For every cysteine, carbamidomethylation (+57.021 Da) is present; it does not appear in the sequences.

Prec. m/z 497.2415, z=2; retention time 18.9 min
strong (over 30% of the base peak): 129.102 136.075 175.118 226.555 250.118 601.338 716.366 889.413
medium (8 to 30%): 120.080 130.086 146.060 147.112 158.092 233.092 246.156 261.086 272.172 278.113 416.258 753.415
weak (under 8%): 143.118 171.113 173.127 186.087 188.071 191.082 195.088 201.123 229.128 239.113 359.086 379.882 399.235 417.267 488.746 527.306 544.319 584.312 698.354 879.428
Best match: NYDGQGLAR - near certain
Mods: none; Molecular formula: C41H64N14O15; Calculated mass: 992.4676 Da; Precursor error: +0.9 ppm; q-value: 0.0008; Neutral mass: 992.468 Da; Residues the ladder does not order: G6-L7
Assigned peaks:
- 716.366: y7
- 136.075: imm(Y)
- 250.118: a2
- 601.338: y6
- 175.118: y1
- 416.258: y4
- 278.113: b2
- 261.086: b2-NH3
- 158.092: y1-NH3
- 246.156: y2
- 879.428: y8
- 698.354: y7-H2O
- 544.319: y5
- 584.312: y6-NH3
- 229.128: y2-NH3
- 143.118: internal-GL-CO
- 186.087: internal-GQ
- 171.113: internal-GL
- 399.235: y4-NH3

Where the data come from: The sample: material: tomb wall material. Proteins were digested with trypsin. Mass spectrometer used: Orbitrap Exploris 480.